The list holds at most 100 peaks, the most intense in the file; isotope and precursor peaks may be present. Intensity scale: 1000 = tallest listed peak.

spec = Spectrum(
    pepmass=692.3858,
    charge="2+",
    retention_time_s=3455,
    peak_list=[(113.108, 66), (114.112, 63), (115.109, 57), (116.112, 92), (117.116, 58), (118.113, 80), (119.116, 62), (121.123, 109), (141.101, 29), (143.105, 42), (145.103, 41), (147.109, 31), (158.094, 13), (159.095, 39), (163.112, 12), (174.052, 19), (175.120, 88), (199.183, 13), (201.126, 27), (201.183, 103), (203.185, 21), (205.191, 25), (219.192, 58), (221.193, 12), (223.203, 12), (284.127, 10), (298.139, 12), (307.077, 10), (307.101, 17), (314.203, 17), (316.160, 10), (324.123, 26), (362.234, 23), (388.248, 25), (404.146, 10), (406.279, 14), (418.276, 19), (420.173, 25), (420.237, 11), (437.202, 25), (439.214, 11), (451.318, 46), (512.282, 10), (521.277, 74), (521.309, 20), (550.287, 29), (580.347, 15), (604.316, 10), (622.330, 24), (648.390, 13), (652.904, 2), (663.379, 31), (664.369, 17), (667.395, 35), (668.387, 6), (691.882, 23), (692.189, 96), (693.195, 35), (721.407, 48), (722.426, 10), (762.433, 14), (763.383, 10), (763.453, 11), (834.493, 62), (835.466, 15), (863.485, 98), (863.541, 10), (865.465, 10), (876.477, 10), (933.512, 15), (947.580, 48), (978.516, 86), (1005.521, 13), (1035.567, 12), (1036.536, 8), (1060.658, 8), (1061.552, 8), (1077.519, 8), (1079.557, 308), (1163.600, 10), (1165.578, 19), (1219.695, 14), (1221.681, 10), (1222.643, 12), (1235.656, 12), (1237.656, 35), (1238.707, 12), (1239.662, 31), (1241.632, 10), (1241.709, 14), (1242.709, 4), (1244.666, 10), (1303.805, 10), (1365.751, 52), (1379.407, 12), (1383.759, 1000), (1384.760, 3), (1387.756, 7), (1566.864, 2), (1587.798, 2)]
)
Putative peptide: [+304.2054]-TDTVLILC[+45.9877]R, confident, 99%
Formula: C52[13C]7H106N15[15N]O17S2
Precursor mass error: +0.1 ppm
Matched intensity: 31%
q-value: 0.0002
Protein: Calcyclin-binding protein (CACYBP, Q9HB71)
Location: 147-155
Precursor neutral mass: 1382.757 Da
Peak annotations: {"113.108": "tag reporter", "114.112": "tag reporter", "115.109": "tag reporter", "116.112": "tag reporter", "117.116": "tag reporter", "118.113": "tag reporter", "119.116": "tag reporter", "121.123": "tag reporter", "158.094": "y1-NH3", "175.120": "y1", "324.123": "y2", "420.173": "y3-NH3", "437.202": "y3", "550.287": "y4", "604.316": "b3-H2O", "622.330": "b3", "663.379": "y5", "721.407": "b4", "762.433": "y6", "834.493": "b5", "863.485": "y7", "947.580": "b6", "978.516": "y8", "1060.658": "b7"}

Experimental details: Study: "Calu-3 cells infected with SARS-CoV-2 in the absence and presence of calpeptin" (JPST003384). The biological material was derived from Homo sapiens. The sample: strain: Calu-3; material: cells. The proteins underwent trypsin digestion. Mass spectrometer: TripleTOF 5600.